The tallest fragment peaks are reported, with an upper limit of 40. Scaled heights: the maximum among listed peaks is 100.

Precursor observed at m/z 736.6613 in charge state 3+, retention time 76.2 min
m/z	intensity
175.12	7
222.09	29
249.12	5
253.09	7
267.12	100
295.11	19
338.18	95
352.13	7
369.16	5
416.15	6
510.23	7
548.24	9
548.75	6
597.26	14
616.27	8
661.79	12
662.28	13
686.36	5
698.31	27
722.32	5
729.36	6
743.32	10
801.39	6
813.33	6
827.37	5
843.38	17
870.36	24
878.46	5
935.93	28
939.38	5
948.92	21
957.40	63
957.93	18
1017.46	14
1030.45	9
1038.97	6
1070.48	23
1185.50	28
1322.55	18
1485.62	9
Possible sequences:
* (+43.01)-MYGKSLYHDISGDTSGDYR [98%]
Mods: carbamylation on the N-terminus | Elemental formula: C94H138N26O34S | Share of listed intensity explained: 61% | Protein: Annexin A11 (ANXA11, P50995) | Location: 476-494 | Taxon: Homo sapiens
Peak assignments:
338.18 y(2)
957.40 y(9)
935.93 y(17)^2+
1185.50 y(11)
698.31 y(6)
870.36 y(8)
1070.48 y(10)
1322.55 y(12)
843.38 y(15)^2+
1017.46 y(18)^2+
597.26 y(5)
662.28 y(12)^2+ 13C
661.79 y(12)^2+
743.32 y(13)^2+
1485.62 y(13)
175.12 y(1)
253.09 int(HD)
510.23 y(4)
813.33 y(7)
416.15 int(YHD)
939.38 y(9)-H2O

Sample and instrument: organism=Homo sapiens. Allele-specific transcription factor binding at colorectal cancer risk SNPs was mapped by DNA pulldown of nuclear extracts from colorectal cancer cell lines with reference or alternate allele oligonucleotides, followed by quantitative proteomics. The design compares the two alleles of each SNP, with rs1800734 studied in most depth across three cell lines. The sample: strain: LoVo. Digestion: trypsin. Fragmentation method: HCD.